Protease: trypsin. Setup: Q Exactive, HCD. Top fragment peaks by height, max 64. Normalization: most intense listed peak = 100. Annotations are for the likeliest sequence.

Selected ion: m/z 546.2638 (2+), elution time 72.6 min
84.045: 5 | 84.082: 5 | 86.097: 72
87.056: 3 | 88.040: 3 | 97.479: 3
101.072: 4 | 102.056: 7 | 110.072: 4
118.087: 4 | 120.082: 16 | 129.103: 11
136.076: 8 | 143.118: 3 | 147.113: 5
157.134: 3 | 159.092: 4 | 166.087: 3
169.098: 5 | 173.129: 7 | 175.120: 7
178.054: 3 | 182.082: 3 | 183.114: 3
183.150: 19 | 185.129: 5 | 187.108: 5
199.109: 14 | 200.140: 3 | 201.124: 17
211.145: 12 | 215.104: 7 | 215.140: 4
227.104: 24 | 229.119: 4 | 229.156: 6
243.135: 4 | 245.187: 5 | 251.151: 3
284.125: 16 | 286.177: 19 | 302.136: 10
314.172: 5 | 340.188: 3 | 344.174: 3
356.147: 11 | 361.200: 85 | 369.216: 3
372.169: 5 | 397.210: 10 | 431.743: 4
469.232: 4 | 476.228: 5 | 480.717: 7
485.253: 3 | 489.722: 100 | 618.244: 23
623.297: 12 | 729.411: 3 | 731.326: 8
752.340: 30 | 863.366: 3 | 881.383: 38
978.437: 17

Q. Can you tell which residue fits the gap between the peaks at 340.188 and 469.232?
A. Measured gap 129.044 versus residue mass 129.043: a match to glutamate (E).

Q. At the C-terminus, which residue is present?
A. The residue is arginine (R).

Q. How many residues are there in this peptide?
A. 8 residues.

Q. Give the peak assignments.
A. 175.120 = y1 +R; 361.200 = y2 +W; 476.228 = y3 +D; 623.297 = y4 +F; 752.340 = y5 +E; 881.383 = y6 +E; 978.437 = y7 +P; 489.722 = y7++; 211.145 = b2 +LP; 340.188 = b3 +E; 469.232 = b4 +E; 731.326 = b6 +FD; 344.174 = y2-NH3; 863.366 = y6-H2O; 480.717 = y7-H2O++; 183.150 = a2; 199.109 = PE-CO internal; 227.104 = PE internal; 356.147 = PEE internal; 618.244 = PEEFD internal; 84.045 = immonium E-H2O; 86.097 = immonium L/I; 88.040 = immonium D; 102.056 = immonium E; 120.082 = immonium F; 159.092 = immonium W

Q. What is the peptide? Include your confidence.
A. LPEEFDWR (prob. 99%)

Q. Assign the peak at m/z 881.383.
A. The identity of the m/z 881.383 peak is y6: the last 6 residues (EEFDWR), charge 1+.

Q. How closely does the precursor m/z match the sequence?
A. That is an error of +4.3 ppm, since the calculated m/z is 546.2615.

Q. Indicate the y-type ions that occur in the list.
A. y1, y2, y3, y4, y5, y6 and y7.

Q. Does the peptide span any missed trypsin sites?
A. No missed sites.